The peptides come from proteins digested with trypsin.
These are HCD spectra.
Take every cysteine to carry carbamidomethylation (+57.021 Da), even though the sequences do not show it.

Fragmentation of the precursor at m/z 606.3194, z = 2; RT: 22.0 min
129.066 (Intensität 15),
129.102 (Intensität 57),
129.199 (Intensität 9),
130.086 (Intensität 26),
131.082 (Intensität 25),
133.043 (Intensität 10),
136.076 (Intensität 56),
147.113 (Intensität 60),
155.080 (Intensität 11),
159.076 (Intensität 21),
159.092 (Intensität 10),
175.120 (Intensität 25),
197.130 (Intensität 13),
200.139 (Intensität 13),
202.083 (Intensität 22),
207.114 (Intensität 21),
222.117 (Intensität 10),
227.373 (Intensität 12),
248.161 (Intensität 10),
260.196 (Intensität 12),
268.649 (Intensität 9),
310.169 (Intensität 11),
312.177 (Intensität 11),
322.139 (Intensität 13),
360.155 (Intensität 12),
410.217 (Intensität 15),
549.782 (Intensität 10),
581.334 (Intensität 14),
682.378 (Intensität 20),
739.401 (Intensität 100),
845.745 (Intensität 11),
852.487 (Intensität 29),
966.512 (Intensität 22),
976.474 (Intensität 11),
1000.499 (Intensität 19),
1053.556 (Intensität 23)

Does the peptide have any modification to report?
No modifications to list.

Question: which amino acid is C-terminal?
Lysine [K].

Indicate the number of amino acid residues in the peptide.
The peptide has 12 residues.

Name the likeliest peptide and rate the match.
1) ASSNLGTGTYLK | 99%

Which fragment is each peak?
129.102 y1-18, 130.086 y1-17, 131.082 a2, 136.076 immonium Y, 147.113 y1, 159.076 b2, 202.083 internal-SN, 260.196 y2, 322.139 internal-GTY, 360.155 b4, 581.334 y5, 682.378 y6, 739.401 y7, 852.487 y8, 966.512 y9, 1053.556 y10

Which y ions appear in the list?
y1, y2, y5, y6, y7, y8, y9 and y10.

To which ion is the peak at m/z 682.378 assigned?
It is y6 at m/z 682.378: the last 6 residues (TGTYLK), charge 1+.